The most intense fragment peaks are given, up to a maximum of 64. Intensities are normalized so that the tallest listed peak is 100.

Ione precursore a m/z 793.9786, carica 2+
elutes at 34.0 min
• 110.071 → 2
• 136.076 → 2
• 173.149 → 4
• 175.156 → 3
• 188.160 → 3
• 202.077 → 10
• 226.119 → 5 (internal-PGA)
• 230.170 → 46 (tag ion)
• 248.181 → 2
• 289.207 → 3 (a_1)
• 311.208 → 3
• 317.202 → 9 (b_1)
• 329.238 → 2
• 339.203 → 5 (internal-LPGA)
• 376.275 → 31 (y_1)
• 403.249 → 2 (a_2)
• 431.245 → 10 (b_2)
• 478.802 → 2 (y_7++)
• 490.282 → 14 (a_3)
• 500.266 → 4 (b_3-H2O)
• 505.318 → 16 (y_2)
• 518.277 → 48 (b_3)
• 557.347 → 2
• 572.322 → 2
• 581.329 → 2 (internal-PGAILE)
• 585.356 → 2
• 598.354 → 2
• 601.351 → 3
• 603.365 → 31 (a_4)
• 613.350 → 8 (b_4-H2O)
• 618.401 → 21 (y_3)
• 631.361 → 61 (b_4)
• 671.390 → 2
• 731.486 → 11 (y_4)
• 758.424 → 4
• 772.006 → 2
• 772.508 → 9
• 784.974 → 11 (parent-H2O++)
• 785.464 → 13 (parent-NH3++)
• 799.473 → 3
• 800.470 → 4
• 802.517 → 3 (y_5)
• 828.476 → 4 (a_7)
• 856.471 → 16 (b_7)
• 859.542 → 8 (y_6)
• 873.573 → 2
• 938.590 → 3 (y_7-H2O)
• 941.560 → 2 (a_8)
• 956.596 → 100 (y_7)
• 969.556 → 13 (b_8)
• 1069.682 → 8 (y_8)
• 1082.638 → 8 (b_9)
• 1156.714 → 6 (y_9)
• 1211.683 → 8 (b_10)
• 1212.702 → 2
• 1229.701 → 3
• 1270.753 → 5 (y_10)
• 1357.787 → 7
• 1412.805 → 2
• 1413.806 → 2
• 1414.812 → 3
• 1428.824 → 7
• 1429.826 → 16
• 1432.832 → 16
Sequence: (+229.16)-SNSLPGAILEK(+229.16) (prob. 99%)
Molecular formula: C65[13C]8H125N15[15N]2O21 | Monoisotopic mass: 1585.9445 Da | Matched intensity: 81% | Backbone bonds with an ion: 10 of 10 | Measured neutral mass: 1585.943 Da

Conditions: Species of origin: Chryseobacterium sp. P567. Recorded for this sample: strain: WX1; material: cells; time: 24 h; medium: doxycycline degradation medium. enzyme=trypsin. The instrument was Orbitrap Exploris 480, and the fragmentation method was HCD.